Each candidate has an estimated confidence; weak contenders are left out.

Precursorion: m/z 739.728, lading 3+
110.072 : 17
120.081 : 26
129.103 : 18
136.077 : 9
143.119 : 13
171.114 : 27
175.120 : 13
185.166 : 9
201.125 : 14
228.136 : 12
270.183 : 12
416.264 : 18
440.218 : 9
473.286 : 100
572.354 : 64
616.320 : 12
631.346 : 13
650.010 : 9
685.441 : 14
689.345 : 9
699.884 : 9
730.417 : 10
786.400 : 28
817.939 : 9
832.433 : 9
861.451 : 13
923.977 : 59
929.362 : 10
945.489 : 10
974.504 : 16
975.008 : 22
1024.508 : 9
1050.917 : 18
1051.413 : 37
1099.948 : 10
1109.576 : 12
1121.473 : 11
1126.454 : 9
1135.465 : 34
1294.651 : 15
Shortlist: {"VAVTPDINIPATAAMVQEQVK with a sodium ion in place of a proton (+21.982 Da) (unlocalised)": "toss-up, 40%", "something unlisted": "toss-up, 60%"}
Measured neutral mass: 2216.162 Da
Fragment ions:
129.103 y1-H2O
143.119 a2
171.114 b2
270.183 b3
631.346 y5
730.417 y6
832.433 b8
861.451 y7
923.977 y17^2
974.504 y18^2
975.008 y18^2 13C

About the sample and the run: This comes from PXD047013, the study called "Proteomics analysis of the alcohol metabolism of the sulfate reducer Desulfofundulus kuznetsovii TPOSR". The material is from Desulfofundulus sp. TPOSR. The sample: strain: TPOSR (DSM 110707); genome: GCF_011393055.1; material: cells; treatment: lactate (20 mM) as electron donor; time: mid-exponential phase. enzyme=trypsin. Instrument: Orbitrap Exploris 480; fragmentation: HCD.